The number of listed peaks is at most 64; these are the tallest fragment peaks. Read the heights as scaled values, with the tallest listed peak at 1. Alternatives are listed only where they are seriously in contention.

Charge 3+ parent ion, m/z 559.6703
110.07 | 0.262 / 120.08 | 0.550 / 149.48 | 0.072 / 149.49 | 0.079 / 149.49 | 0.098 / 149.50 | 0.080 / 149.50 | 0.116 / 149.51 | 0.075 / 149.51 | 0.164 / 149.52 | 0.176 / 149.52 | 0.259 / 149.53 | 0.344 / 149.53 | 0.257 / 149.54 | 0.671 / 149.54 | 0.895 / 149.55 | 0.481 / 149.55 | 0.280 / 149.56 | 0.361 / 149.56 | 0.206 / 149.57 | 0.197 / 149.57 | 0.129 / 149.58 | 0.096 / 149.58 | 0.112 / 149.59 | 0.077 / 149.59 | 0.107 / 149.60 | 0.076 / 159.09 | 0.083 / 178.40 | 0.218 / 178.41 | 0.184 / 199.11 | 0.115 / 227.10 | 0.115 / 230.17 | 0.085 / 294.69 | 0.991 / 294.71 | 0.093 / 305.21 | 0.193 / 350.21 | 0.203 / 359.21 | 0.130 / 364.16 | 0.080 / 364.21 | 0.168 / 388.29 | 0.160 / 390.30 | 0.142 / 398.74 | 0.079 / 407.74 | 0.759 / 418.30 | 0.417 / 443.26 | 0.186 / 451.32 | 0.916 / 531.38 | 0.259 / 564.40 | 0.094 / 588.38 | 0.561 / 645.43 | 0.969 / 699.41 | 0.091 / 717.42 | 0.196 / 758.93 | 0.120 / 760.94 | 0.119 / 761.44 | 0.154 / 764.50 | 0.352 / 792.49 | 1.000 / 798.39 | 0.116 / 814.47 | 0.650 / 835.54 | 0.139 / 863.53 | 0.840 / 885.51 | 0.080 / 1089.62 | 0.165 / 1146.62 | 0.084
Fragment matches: 451.32 -> y1; 588.38 -> y2; 294.69 -> y2²⁺; 717.42 -> y3; 359.21 -> y3²⁺; 814.47 -> y4; 407.74 -> y4²⁺; 885.51 -> y5; 443.26 -> y5²⁺; 1146.62 -> y8; 418.30 -> b1; 531.38 -> b2; 645.43 -> b4; 792.49 -> b5; 863.53 -> b6; 1089.62 -> b8; 699.41 -> y3-H2O; 350.21 -> y3-H2O²⁺; 398.74 -> y4-H2O²⁺; 390.30 -> a1; 764.50 -> a5; 835.54 -> a6; 199.11 -> internal PE-CO; 227.10 -> internal PE; 364.16 -> internal PEH; 110.07 -> imm. H; 120.08 -> imm. F; 305.21 -> whole tag
Best hit: (tmtpro)-ILGGFAPEHK(tmtpro) [confident]
Mods: a TMTpro tag on the N-terminus and a TMTpro tag on K10
Elemental formula: C66[13C]14H127N15[15N]4O19
Calculated monoisotopic mass: 1675.9907 Da
Error: -1.0 ppm
Explained intensity: 60%
Backbone bonds with an ion: 8 of 9
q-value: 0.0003
From protein: Non-receptor tyrosine-protein kinase TNK1 (TNK1, Q13470)
Species: Homo sapiens
Observed mass: 1675.989 Da
Residues the ladder does not order: none

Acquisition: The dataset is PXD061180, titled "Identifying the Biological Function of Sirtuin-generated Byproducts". Taxonomy: Homo sapiens. Recorded for this sample: strain: HCT116; material: cell lysate; extract: soluble fraction after 48-58 °C heat gradient; multiplexed treatments: water control, O-acetyl-ADP-ribose, ADP-ribose, nicotinamide, NAD, AMP (1 mM each). Proteins were proteolysed with trypsin. Which instrument and fragmentation? Orbitrap Fusion Lumos and HCD.